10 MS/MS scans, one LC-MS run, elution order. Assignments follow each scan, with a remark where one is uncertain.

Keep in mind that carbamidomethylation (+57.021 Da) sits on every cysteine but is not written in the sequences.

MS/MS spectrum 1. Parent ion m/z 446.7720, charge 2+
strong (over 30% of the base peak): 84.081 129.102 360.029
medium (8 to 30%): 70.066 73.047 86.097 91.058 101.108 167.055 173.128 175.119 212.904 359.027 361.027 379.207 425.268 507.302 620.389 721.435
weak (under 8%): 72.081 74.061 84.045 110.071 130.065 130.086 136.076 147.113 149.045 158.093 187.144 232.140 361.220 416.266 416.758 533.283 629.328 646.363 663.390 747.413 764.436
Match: no confident match

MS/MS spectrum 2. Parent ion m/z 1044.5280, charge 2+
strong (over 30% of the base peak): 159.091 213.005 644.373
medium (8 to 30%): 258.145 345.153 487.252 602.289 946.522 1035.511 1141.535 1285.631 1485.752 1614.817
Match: TGWKESISHDKATQELEK picked at isotope +1
Chance of being right: 0.90
Mods: none; Chemical formula: C90H143N25O32; Protein's organism: Dreissena polymorpha
Annotation: 946.52 -> y8+; 1285.63 -> y11+; 1485.75 -> y13+; 1614.82 -> y14+; 345.15 -> b3+; 602.29 -> b5+; 1141.54 -> b10+; 258.15 -> y2-H2O+; 1035.51 -> prec-NH3++; 159.09 -> imm W

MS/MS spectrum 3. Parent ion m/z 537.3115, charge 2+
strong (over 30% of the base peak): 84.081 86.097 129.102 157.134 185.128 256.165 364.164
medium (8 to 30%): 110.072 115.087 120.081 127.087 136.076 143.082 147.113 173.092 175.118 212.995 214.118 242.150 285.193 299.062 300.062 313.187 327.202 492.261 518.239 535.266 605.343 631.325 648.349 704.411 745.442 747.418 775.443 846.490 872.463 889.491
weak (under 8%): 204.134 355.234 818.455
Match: LAAAVLK[+43.0058]CGK
Chance of being right: 0.90
Mods: carbamylation on K7; Chemical formula: C46H84N14O13S; Protein's organism: Dreissena polymorpha
Annotation: 147.11 -> y1+; 204.13 -> y2+; 364.16 -> y3+; 535.27 -> y4+; 648.35 -> y5+; 747.42 -> y6+; 818.46 -> y7+; 889.49 -> y8+; 185.13 -> b2+; 256.17 -> b3+; 327.20 -> b4+; 129.10 -> y1-H2O+; 518.24 -> y4-NH3+; 631.33 -> y5-NH3+; 872.46 -> y8-NH3+; 157.13 -> a2+; 115.09 -> int AA-CO; 143.08 -> int AA; 214.12 -> int AAA; 242.15 -> int AAV; 285.19 -> int LK[+43.0058]; 313.19 -> int AAAV; 355.23 -> int AAVL; 84.08 -> imm K-NH3; 86.10 -> imm L/I

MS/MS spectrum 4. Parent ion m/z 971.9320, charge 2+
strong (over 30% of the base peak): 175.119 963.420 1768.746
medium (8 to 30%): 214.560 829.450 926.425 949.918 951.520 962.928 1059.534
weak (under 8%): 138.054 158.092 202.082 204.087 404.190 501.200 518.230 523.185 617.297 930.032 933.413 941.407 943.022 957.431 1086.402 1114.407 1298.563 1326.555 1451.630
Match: GGSLCSGNETELVVNNDR with a sodium ion in place of a proton (+21.982 Da); the site is not settled
Chance of being right: 0.40
Annotation: 175.12 -> y1+; 404.19 -> y3+; 518.23 -> y4+; 617.30 -> y5+; 829.45 -> y7+; 1059.53 -> y9+; 202.08 -> b3+; 1114.41 -> b11+; 1326.56 -> b13+; 1768.75 -> b17+; 158.09 -> y1-NH3+; 501.20 -> y4-NH3+; 1451.63 -> y13-NH3+; 1298.56 -> a13+; 962.93 -> prec-H2O++; 963.42 -> prec-NH3++

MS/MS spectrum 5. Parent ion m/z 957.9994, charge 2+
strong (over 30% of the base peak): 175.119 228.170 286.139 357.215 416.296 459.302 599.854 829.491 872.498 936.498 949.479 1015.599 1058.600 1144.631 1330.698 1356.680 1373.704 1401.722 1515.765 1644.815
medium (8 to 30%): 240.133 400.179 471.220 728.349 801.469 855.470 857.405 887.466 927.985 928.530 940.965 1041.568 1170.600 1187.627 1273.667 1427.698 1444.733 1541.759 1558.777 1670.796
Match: VKENAGEESVANLDK[+43.0058]LR
Chance of being right: 0.70
Annotation: 175.12 -> y1+; 459.30 -> y3+; 801.47 -> y6+; 872.50 -> y7+; 1058.60 -> y9+; 1187.63 -> y10+; 1373.70 -> y12+; 1444.73 -> y13+; 1558.78 -> y14+; 228.17 -> b2+; 357.22 -> b3+; 728.35 -> b7+; 857.41 -> b8+; 855.47 -> y7-NH3+; 1041.57 -> y9-NH3+; 1170.60 -> y10-NH3+; 1356.68 -> y12-NH3+; 1427.70 -> y13-NH3+; 1541.76 -> y14-NH3+; 1670.80 -> y15-NH3+; 949.48 -> prec-NH3++

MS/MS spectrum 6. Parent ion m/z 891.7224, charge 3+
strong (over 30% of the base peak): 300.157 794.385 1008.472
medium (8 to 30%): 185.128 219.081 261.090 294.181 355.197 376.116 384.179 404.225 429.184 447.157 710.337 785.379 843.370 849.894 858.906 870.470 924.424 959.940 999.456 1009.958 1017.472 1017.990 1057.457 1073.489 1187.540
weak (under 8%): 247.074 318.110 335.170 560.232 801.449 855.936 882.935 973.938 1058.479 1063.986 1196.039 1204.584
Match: IADMEPAMEPAGGTPYSNRNS[+79.9663]ASAR
Chance of being right: 0.30
Other possibilities: IADMEPAMEPAGGT[+79.9663]PYSNRNSASAR (0.30); IADMEPAMEPAGGTPYS[+79.9663]NRNSASAR (0.25)
Annotation for the leading candidate: 404.23 -> y4+; 843.37 -> y16++; 1057.46 -> y20++; 185.13 -> b2+; 300.16 -> b3+; 560.23 -> b5+; 1204.58 -> y11-H3PO4+; 710.34 -> y14-H3PO4++; 794.39 -> y16-H3PO4++; 858.91 -> y17-H3PO4++; 924.42 -> y18-H3PO4++; 959.94 -> y19-H3PO4++; 1008.47 -> y20-H3PO4++; 219.08 -> int DM-CO; 247.07 -> int DM; 261.09 -> int ME; 318.11 -> int ADM; 376.12 -> int DME; 447.16 -> int ADME

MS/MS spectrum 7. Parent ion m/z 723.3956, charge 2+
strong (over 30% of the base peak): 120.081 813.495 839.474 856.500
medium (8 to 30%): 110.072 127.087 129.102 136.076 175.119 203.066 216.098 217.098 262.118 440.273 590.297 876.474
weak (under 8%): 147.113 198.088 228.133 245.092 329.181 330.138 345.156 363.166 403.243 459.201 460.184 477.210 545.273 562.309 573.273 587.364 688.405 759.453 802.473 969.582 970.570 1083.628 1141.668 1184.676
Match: FNTNLPATAIGK[+43.0058]R
Chance of being right: 0.90
Mods: carbamylation on K12; Chemical formula: C63H104N20O19
Annotation: 175.12 -> y1+; 403.24 -> y3+; 587.36 -> y5+; 688.41 -> y6+; 759.45 -> y7+; 856.50 -> y8+; 969.58 -> y9+; 1083.63 -> y10+; 1184.68 -> y11+; 262.12 -> b2+; 363.17 -> b3+; 477.21 -> b4+; 590.30 -> b5+; 839.47 -> y8-NH3+; 245.09 -> b2-NH3+; 345.16 -> b3-H2O+; 459.20 -> b4-H2O+; 460.18 -> b4-NH3+; 573.27 -> b5-NH3+; 198.09 -> int NT-H2O; 216.10 -> int NT; 228.13 -> int NL; 329.18 -> int TNL; 120.08 -> imm F

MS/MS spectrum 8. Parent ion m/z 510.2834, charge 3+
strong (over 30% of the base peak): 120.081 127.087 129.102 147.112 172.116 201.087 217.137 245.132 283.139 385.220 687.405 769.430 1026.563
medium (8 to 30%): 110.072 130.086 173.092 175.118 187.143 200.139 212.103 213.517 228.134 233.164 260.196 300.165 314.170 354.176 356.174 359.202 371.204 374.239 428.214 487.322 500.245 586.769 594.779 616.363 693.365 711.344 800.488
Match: K[+43.0058]QAEQTLAELNIK
Chance of being right: 0.85
Mods: carbamylation on K1; Chemical formula: C65H113N19O23
Annotation: 147.11 -> y1+; 260.20 -> y2+; 374.24 -> y3+; 487.32 -> y4+; 616.36 -> y5+; 687.41 -> y6+; 800.49 -> y7+; 300.17 -> b2+; 371.20 -> b3+; 500.25 -> b4+; 129.10 -> y1-H2O+; 130.09 -> y1-NH3+; 283.14 -> b2-NH3+; 354.18 -> b3-NH3+; 711.34 -> b6-H2O+; 356.17 -> b6-H2O++; 314.17 -> int LAE; 428.21 -> int AELN

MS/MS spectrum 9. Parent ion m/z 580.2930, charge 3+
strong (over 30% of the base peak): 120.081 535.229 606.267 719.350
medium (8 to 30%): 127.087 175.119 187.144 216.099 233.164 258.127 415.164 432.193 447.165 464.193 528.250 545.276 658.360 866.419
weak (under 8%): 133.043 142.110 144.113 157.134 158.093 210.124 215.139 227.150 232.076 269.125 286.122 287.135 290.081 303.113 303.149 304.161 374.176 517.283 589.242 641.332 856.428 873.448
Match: [+43.0058]-KMELISQFLAACER
Chance of being right: 0.65
Other possibilities: K[+43.0058]MELISQFLAACER (0.25)
Protein's organism: Dreissena polymorpha
Annotation for the leading candidate: 175.12 -> y1+; 304.16 -> y2+; 464.19 -> y3+; 535.23 -> y4+; 606.27 -> y5+; 719.35 -> y6+; 866.42 -> y7+; 303.15 -> b2+; 432.19 -> b3+; 545.28 -> b4+; 658.36 -> b5+; 873.45 -> b7+; 158.09 -> y1-NH3+; 287.14 -> y2-NH3+; 447.17 -> y3-NH3+; 589.24 -> y5-NH3+; 286.12 -> b2-NH3+; 415.16 -> b3-NH3+; 528.25 -> b4-NH3+; 641.33 -> b5-NH3+; 856.43 -> b7-NH3+; 144.11 -> a1+; 517.28 -> a4+; 216.10 -> int SQ; 232.08 -> int AC; 290.08 -> int CE; 303.11 -> int AAC; 374.18 -> int MEL; 120.08 -> imm F; 133.04 -> imm C(cam)

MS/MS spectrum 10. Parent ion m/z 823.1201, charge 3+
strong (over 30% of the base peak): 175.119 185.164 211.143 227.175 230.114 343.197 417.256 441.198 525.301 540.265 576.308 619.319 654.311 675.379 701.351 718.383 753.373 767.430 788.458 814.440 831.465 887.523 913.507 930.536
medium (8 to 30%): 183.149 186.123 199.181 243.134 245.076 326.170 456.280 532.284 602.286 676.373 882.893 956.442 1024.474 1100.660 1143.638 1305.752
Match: TQLIESIPLDDVNVVLVSDK[+43.0058]AR
Chance of being right: 0.90
Mods: carbamylation on K20; Chemical formula: C107H183N29O37; Protein's organism: Dreissena polymorpha
Annotation: 175.12 -> y1+; 417.26 -> y3+; 532.28 -> y4+; 619.32 -> y5+; 718.38 -> y6+; 831.47 -> y7+; 930.54 -> y8+; 1143.64 -> y10+; 230.11 -> b2+; 343.20 -> b3+; 456.28 -> b4+; 602.29 -> y5-NH3+; 701.35 -> y6-NH3+; 814.44 -> y7-NH3+; 913.51 -> y8-NH3+; 326.17 -> b3-NH3+; 767.43 -> b7-H2O+; 183.15 -> int IP-CO; 199.18 -> int LI-CO; 211.14 -> int IP; 227.18 -> int LI; 243.13 -> int IE; 441.20 -> int PLDD; 540.27 -> int PLDDV; 654.31 -> int PLDDVN

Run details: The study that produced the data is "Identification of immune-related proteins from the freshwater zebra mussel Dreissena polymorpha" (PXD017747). The sample was prepared from Dreissena polymorpha. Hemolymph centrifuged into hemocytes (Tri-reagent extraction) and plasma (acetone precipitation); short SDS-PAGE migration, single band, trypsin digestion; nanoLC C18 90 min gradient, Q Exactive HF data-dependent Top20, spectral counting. Proteolysis was carried out with trypsin. Spectra were acquired on Q Exactive HF.